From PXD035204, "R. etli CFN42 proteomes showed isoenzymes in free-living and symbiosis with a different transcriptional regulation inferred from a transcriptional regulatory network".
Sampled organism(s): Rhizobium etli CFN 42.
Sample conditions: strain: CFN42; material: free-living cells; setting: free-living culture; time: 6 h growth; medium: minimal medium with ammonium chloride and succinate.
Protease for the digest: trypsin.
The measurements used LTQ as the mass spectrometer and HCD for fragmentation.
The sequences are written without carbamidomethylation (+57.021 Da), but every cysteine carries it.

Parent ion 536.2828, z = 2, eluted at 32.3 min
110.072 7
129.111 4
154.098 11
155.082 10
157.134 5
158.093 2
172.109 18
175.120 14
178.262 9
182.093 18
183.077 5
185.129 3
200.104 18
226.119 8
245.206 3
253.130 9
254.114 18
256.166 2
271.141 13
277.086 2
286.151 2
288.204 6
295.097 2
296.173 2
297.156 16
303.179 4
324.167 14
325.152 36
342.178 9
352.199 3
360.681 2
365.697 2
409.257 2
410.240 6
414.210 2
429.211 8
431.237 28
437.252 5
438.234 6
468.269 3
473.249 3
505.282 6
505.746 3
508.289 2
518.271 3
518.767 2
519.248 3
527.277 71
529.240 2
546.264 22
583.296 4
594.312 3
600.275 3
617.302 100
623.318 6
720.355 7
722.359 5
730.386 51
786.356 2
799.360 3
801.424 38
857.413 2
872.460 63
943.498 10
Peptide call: QAAAIADQQR [99%]
PTMs: none
Calculated monoisotopic mass: 1070.5469 Da
Error: +3.9 ppm
Intensity explained: 80%
Bond coverage: 9 of 9
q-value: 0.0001
Measured neutral mass: 1070.551 Da
Residues the ladder does not order: none
Fragment annotation: 157.134 [int(AI-CO)]; 158.093 [y1-NH3]; 172.109 [a2]; 175.120 [y1]; 182.093 [b2-H2O]; 183.077 [b2-NH3]; 185.129 [int(AI)]; 200.104 [b2]; 253.130 [b3-H2O]; 254.114 [b3-NH3]; 256.166 [int(AAI)]; 271.141 [b3]; 286.151 [y2-NH3]; 303.179 [y2]; 324.167 [b4-H2O]; 325.152 [b4-NH3]; 342.178 [b4]; 365.697 [y6++]; 414.210 [y3-NH3]; 431.237 [y3]; 437.252 [b5-H2O]; 438.234 [b5-NH3]; 508.289 [b6-H2O]; 527.277 [p-H2O++]; 529.240 [y4-NH3]; 546.264 [y4]; 600.275 [y5-NH3]; 617.302 [y5]; 623.318 [b7-H2O]; 730.386 [y6]; 801.424 [y7]; 872.460 [y8]; 943.498 [y9]